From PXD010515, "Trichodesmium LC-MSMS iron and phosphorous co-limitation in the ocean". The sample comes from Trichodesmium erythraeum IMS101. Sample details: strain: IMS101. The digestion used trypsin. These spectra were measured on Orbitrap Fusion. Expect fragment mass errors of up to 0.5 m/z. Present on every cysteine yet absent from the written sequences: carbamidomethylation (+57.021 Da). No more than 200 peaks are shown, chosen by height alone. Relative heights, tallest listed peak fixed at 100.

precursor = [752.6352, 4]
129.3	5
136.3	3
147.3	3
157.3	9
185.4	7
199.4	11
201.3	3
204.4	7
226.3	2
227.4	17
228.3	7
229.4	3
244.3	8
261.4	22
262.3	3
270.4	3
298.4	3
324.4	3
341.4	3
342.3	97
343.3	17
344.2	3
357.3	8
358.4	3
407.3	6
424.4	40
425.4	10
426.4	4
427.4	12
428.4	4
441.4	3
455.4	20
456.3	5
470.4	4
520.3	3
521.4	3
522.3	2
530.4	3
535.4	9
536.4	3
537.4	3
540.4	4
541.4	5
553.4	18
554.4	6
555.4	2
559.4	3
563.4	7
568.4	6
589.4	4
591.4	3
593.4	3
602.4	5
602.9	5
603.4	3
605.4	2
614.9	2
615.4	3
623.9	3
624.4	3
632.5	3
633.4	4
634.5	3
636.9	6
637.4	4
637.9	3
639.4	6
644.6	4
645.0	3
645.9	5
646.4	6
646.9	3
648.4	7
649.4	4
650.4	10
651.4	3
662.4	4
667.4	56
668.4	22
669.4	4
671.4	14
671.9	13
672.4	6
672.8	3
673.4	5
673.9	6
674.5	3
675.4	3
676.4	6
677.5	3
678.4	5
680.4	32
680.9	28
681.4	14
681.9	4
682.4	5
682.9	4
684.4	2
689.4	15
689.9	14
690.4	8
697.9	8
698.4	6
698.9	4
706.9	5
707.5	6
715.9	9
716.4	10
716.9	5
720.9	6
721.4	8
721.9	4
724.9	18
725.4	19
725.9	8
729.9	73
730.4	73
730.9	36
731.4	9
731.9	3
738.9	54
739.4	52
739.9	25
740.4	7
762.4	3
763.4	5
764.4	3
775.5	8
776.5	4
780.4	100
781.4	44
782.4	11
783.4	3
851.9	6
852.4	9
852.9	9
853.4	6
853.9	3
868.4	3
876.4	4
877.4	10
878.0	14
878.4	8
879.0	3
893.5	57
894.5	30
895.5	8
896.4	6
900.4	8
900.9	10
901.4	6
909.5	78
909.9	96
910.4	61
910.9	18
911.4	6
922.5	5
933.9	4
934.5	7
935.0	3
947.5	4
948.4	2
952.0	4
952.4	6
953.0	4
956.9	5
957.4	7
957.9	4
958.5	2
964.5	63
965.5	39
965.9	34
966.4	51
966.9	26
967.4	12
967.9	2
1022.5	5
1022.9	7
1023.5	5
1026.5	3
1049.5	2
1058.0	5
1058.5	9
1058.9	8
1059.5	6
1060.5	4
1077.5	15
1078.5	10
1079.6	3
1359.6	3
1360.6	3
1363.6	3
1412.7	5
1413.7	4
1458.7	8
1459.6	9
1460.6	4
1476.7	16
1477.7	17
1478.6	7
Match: LPNTHLVM(+15.99)HGSSSVPEDLLAIINEYGGK [confident]
Mass error: -0.1 ppm
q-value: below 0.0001
Source protein: Fructose-1,6-bisphosphate aldolase (Tery_4099, Q10XB7)
Neutral mass: 3006.512 Da
Peak labels: 780.4 is y7, 909.9 is b17^2, 729.9 is b14-18^2, 964.5 is y9, 893.5 is y8, 667.4 is y6, 738.9 is b14^2, 966.4 is b18^2, 781.4 is y7 iso1, 424.4 is y4, 965.5 is y9 iso1, 894.5 is y8 iso1, 261.4 is y3, 668.4 is y6 iso1, 553.4 is y5, 1477.7 is b14 iso1, 1476.7 is b14, 689.4 is b13^2, 1077.5 is y10, 1078.5 is y10 iso1, 425.4 is y4 iso1, 650.4 is y6-17, 852.4 is b16^2, 535.4 is a5 or y5-18, 1058.5 is b20^2, 775.5 is b7, 563.4 is b5, 676.4 is b6, 554.4 is y5 iso1, 922.5 is b8, 776.5 is b7 iso1, 147.3 is y1, 651.4 is y6-17 iso1, 677.5 is b6 iso1